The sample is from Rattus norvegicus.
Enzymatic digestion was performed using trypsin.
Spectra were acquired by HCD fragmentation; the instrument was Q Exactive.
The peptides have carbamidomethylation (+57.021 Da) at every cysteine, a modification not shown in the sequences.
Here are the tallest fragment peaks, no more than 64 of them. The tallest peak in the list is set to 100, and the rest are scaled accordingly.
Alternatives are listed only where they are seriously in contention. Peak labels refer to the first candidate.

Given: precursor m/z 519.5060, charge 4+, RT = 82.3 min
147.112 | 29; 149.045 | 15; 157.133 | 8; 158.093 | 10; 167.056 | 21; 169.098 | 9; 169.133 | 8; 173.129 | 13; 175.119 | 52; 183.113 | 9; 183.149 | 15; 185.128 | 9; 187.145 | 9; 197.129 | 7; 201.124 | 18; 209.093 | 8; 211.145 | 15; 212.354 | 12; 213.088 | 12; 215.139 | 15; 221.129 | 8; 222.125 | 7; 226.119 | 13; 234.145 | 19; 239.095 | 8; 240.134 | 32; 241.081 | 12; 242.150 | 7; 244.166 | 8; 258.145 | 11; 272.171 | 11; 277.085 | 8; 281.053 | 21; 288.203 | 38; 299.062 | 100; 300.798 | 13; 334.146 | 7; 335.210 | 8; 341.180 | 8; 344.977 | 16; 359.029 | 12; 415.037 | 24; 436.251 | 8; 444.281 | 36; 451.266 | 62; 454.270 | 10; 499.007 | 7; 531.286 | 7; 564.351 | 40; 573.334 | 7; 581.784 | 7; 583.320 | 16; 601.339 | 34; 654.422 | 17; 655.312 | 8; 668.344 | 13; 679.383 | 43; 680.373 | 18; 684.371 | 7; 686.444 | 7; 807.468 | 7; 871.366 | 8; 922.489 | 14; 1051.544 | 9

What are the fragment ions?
[(451.27, "y3"), (175.12, "y1"), (679.38, "y5"), (564.35, "y4"), (288.20, "y2"), (601.34, "b5-18"), (240.13, "b2-18"), (922.49, "y7"), (258.15, "b2"), (454.27, "b4-18"), (158.09, "y1-17"), (1051.54, "y8"), (655.31, "y10^2+"), (807.47, "y6"), (581.78, "y9-18^2+")]

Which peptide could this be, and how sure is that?
1) EKLTFM(+15.99)EEEDKDLYIR: 99%

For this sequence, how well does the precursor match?
Computed m/z 519.5055, giving +1.0 ppm error.

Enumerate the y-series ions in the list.
y1, y2, y3, y4, y5, y6, y7, y8 and y10.